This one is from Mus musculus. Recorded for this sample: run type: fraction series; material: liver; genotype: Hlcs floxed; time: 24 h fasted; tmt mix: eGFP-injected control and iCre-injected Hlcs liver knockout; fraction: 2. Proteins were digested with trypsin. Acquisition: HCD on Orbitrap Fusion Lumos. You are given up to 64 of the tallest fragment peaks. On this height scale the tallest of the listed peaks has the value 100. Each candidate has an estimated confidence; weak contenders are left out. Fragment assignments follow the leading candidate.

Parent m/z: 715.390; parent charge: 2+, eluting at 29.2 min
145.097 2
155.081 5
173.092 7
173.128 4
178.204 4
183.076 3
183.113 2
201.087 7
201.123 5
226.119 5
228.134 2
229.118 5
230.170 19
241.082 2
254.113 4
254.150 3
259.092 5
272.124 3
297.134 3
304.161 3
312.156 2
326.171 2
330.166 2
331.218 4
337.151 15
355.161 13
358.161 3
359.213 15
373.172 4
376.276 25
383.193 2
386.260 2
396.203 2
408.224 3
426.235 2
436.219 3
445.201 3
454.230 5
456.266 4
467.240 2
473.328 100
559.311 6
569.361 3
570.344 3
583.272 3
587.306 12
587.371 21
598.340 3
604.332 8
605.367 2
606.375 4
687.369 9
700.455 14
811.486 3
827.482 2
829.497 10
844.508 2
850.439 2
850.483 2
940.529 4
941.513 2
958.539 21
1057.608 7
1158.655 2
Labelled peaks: 173.092 -> a2+, 173.128 -> int. TV-CO, 183.076 -> b2-H2O+, 183.113 -> int. TV-H2O, 201.087 -> b2+, 201.123 -> int. TV, 228.134 -> int. LN, 229.118 -> int. VE, 230.170 -> whole tag, 241.082 -> int. EE-H2O, 254.113 -> b3-H2O+, 259.092 -> int. EE, 272.124 -> b3+, 312.156 -> int. TVE-H2O, 330.166 -> int. TVE, 355.161 -> b4-H2O+, 358.161 -> int. VEE, 373.172 -> b4+, 376.276 -> y1+, 454.230 -> b5-H2O+, 473.328 -> y2+, 569.361 -> y3-H2O+, 570.344 -> y3-NH3+, 583.272 -> b6-H2O+, 587.371 -> y3+, 700.455 -> y4+, 811.486 -> y5-H2O+, 829.497 -> y5+, 940.529 -> y6-H2O+, 941.513 -> y6-NH3+, 958.539 -> y6+, 1057.608 -> y7+, 1158.655 -> y8+
Top candidate: EAATVEELNPK[+229.1629]
P(correct): 0.99
Mods: a TMT 6/10/11-plex tag on K11; Calculated monoisotopic mass: 1428.7663 Da; Share of listed intensity explained: 70%; Cleavages seen: 9 of 10; Organism: Mus musculus; Neutral mass: 1428.765 Da